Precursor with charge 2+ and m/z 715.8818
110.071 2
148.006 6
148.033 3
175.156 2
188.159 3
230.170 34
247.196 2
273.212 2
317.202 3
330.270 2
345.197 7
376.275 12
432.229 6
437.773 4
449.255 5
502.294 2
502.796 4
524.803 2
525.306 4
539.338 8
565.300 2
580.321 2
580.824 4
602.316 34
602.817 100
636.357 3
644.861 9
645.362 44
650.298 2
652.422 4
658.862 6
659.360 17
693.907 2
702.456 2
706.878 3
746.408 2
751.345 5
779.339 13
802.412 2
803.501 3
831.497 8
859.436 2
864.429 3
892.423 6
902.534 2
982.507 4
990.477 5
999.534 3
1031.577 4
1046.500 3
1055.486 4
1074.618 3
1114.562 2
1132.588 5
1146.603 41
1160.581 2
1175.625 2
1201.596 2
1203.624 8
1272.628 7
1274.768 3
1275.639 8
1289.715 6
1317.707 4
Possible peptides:
1) [TMT6plex]-SDW[Dioxidation]EIYK[TMT6plex] 40%
2) anything else 60%
Precursor neutral mass: 1429.749 Da
Fragment matches:
cleaved tag	230.170
b1+	317.202
y1+	376.275
b2+	432.229
y2+	539.338
b3+	650.298
y3+	652.422
prec-H2O++	706.878
a4+	751.345
b4+	779.339
a5+	864.429
b5+	892.423
y5-NH3+	982.507
y5+	999.534
b6+	1055.486
y6+	1114.562

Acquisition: Digested with trypsin. Acquisition was done on Orbitrap Fusion Lumos.